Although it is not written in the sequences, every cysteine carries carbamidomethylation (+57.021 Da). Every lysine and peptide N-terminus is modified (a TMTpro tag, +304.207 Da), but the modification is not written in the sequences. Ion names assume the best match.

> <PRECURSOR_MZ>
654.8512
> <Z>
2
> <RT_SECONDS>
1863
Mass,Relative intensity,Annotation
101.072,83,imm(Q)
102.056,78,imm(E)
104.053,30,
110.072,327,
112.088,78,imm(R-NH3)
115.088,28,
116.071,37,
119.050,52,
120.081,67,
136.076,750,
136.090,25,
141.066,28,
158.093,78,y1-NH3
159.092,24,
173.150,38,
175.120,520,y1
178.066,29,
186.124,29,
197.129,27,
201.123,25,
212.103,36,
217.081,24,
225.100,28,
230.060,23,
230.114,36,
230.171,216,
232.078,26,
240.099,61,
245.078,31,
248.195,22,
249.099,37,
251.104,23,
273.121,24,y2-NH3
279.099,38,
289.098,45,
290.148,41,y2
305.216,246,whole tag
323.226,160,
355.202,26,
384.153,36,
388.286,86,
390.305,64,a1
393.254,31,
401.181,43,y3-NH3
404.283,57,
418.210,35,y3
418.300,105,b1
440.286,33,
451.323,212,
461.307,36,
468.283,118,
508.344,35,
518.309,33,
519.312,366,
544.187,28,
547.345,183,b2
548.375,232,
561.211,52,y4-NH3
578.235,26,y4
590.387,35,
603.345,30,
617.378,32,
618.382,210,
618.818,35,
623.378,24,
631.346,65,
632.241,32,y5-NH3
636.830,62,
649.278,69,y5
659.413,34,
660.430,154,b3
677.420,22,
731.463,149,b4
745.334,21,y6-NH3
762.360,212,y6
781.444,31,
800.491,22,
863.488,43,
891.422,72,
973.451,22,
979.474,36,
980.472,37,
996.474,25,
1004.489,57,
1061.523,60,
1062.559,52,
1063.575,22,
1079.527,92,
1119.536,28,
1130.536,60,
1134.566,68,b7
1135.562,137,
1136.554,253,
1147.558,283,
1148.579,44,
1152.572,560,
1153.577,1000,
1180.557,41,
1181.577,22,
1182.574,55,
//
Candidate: LELACQDR
Posterior probability: 99%
Elemental formula: C48[13C]7H94N14[15N]2O18S
Theoretical neutral mass: 1307.6828 Da
Mass error: +3.8 ppm
Explained intensity: 25%
Protein match: BTB/POZ domain-containing protein 8 (Btbd8, D3YUB6)
Organism: Mus musculus
Measured neutral mass: 1307.688 Da
Residues whose order the peaks leave open: none

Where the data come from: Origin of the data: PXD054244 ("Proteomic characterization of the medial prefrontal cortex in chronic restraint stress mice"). The sample under study is from Mus musculus. Conditions of this sample: material: medial prefrontal cortex. The sample was digested using trypsin. Instrument for these spectra: Orbitrap Fusion Lumos.